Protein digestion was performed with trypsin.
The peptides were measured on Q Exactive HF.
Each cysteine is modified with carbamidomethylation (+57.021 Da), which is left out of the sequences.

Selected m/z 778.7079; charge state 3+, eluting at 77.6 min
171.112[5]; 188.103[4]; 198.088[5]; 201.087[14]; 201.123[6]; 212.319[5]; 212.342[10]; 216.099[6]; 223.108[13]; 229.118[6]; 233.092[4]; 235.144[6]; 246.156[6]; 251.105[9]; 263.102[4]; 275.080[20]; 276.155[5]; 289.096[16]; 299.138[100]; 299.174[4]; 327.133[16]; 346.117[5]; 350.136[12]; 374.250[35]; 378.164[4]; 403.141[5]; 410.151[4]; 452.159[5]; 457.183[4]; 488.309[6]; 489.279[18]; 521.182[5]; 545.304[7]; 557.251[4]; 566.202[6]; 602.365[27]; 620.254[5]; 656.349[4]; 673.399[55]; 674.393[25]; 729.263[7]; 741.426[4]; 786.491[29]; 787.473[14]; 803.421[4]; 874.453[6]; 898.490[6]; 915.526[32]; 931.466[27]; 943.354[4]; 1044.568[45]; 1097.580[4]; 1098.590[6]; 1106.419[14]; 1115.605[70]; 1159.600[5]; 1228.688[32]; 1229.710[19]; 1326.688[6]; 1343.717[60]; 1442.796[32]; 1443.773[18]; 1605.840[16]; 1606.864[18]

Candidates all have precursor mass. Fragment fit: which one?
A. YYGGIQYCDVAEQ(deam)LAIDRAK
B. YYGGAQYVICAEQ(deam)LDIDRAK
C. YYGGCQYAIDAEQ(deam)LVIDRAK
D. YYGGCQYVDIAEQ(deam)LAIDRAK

D, i.e. YYGGCQYVDIAEQ(deam)LAIDRAK.

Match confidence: highly likely
Explained peaks:
201.087	int. AE
201.123	y2-NH3
229.118	int. DI
275.080	int. GGC
289.096	int. CQ
299.138	a2
327.133	b2
346.117	int. GCQ
374.250	y3
378.164	int. YVD
403.141	int. GGCQ
452.159	int. CQY
489.279	y4
602.365	y5
673.399	y6
729.263	b6
786.491	y7
803.421	y14++
898.490	y8-NH3
915.526	y8
1044.568	y9
1097.580	y10-H2O
1098.590	y10-NH3
1106.419	b9
1115.605	y10
1228.688	y11
1326.688	y12-NH3
1343.717	y12
1442.796	y13
1605.840	y14